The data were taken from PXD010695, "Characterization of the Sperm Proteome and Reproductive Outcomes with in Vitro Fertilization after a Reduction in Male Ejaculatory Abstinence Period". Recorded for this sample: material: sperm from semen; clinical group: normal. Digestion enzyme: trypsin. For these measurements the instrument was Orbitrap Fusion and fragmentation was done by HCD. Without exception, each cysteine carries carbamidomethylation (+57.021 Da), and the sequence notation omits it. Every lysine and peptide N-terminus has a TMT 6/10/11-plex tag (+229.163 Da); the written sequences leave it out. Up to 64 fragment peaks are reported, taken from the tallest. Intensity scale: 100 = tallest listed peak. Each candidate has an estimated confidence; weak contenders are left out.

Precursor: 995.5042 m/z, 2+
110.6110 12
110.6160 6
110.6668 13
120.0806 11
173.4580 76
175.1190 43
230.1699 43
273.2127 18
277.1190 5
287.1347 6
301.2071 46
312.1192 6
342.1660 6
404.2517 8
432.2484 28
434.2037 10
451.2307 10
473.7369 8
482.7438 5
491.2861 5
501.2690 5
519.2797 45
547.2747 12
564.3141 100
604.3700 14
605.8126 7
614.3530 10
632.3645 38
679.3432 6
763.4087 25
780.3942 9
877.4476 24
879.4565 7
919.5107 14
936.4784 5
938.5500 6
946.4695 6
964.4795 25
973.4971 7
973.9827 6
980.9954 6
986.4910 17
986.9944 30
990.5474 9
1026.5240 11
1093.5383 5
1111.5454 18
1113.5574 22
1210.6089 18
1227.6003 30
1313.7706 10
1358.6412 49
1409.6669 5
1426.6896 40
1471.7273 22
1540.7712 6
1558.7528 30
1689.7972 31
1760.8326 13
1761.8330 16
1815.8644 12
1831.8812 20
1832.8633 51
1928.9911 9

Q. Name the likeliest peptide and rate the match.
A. AMSIMNSFVTDIFER (0.99)

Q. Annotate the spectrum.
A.
564.3141 → y4
1358.6412 → y11
301.2071 → b1
519.2797 → b3
175.1190 → y1
230.1699 → cleaved tag
1426.6896 → b11
632.3645 → b4
1689.7972 → y14
986.9944 → precursor-NH3^2
1227.6003 → y10
1558.7528 → y13
432.2484 → b2
763.4087 → b5
964.4795 → b7
877.4476 → b6
1113.5574 → y9
1471.7273 → y12
273.2127 → a1
1210.6089 → b9
1111.5454 → b8
986.4910 → precursor-H2O^2
604.3700 → a4
120.0806 → imm F
1026.5240 → y8
614.3530 → b4-H2O
434.2037 → y3-NH3
451.2307 → y3
780.3942 → y6
404.2517 → a2
879.4565 → y7
679.3432 → y5
946.4695 → b7-H2O
287.1347 → y2-NH3
1409.6669 → b11-NH3
1093.5383 → b8-H2O
277.1190 → int. FE
501.2690 → b3-H2O
936.4784 → a7
491.2861 → a3